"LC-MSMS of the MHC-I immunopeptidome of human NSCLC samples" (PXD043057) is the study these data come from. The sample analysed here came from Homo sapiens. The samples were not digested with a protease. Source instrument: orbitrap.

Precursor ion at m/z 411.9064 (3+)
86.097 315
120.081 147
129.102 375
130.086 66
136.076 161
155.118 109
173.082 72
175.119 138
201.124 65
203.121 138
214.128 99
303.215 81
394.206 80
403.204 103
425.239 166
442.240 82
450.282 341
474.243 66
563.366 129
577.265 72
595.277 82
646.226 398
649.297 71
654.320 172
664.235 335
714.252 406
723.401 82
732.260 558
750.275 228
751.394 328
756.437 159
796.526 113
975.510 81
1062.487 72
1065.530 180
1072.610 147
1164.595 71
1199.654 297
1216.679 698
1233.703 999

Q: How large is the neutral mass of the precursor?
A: Subtract 1.00728 from the m/z and multiply the result by 3: 1232.697 Da.

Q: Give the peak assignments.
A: {"y1": 175.119, "y2": 303.215, "y3": 450.282, "y4": 563.366, "b5-NH3": 654.320, "precursor": 1233.703, "immonium L/I": 86.097, "immonium F": 120.081}

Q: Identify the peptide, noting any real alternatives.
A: KREEQLFKR, probability 0.99